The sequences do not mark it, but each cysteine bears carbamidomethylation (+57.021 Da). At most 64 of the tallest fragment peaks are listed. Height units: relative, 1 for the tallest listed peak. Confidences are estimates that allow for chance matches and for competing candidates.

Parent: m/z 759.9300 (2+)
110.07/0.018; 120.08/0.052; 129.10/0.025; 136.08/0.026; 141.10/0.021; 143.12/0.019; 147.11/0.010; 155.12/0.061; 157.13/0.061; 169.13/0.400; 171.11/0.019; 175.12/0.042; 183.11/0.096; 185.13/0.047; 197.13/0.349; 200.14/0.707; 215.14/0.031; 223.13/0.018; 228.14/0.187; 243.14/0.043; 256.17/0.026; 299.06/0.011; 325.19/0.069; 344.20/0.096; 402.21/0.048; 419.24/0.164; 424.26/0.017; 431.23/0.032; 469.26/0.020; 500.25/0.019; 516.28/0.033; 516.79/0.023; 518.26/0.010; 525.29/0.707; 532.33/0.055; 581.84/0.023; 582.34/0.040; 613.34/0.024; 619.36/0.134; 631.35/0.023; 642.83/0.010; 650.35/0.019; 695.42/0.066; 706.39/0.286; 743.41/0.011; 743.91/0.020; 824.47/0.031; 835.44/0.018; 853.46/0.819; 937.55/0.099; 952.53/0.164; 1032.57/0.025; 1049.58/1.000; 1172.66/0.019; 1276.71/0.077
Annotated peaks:
y1	175.12
y3	419.24
y4	532.33
y5	619.36
y6	706.39
y7	853.46
y8	952.53
y9	1049.58
y9²⁺	525.29
y10²⁺	581.84
y11	1276.71
y3-NH3	402.21
y7-H2O	835.44
b6-NH3²⁺	325.19
internal PV-CO	169.13
internal PV	197.13
internal NL-CO	200.14
internal NL	228.14
internal PVF	344.20
internal NLPV	424.26
internal PVFS	431.23
internal PVFSS	518.26
internal PVFSSL	631.35
F immonium	120.08
Call: [Carbamyl]-AKNLPVFSSLPFR
ID confidence: confident
Molecular formula: C71H111N19O18 | Precursor mass error: +6.6 ppm | Backbone bonds with an ion: 10 of 12 | Source protein: Photoreceptor-specific nuclear receptor (NR2E3, Q9Y5X4) | Position in protein: 235-247 | Species: Homo sapiens | Observed mass: 1517.845 Da | Order taken from the database: A1-K2, P11-F12

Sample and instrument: The sample is from Homo sapiens. Precursors were fragmented using HCD.